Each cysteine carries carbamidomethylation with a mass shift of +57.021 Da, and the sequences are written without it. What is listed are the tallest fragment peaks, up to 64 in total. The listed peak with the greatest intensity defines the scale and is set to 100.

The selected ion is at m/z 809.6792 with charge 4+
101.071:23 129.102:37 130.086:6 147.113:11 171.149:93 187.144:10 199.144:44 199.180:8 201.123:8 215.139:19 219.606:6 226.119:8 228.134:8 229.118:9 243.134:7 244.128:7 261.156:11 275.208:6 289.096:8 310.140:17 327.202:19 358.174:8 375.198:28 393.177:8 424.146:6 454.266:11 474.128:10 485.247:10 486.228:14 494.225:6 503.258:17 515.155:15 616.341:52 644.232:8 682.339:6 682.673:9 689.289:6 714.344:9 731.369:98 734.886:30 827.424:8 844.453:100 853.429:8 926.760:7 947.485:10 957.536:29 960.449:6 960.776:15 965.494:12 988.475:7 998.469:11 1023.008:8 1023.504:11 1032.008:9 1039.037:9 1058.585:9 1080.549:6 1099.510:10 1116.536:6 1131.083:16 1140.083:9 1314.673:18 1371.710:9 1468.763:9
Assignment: VVQCSDLGLDKVPKDLPPDTTLLDLQNNK, probability 99%
Molecular formula: C140H235N37O48S | Mass error: +2.2 ppm | Intensity explained: 79% | From protein: Decorin (DCN, P07585) | Position in protein: 64-92 | Species: Homo sapiens
Identified fragments:
mz,ion
101.071,immonium Q
129.102,y1-H2O+
130.086,y1-NH3+
147.113,y1+
171.149,a2+
187.144,int TL-CO
199.144,b2+
201.123,int DL-CO
215.139,int TL
228.134,int VQ
229.118,int DL
244.128,y2-NH3+
261.156,y2+
289.096,int QC
310.140,int PPD
327.202,b3+
358.174,y3-NH3+
375.198,y3+
454.266,int PKDL
485.247,y4-H2O+
486.228,y4-NH3+
503.258,y4+
616.341,y5+
689.289,b6+
714.344,y6-NH3+
731.369,y6+
734.886,y13++
827.424,y7-NH3+
844.453,y7+
957.536,y8+
1039.037,b19++
1058.585,y9+
1080.549,b20-H2O++
1131.083,b21-H2O++
1140.083,b21++
1314.673,b12+
1371.710,y12+
1468.763,y13+

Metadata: The sample is from Homo sapiens. Protease: trypsin. Source instrument: Q Exactive.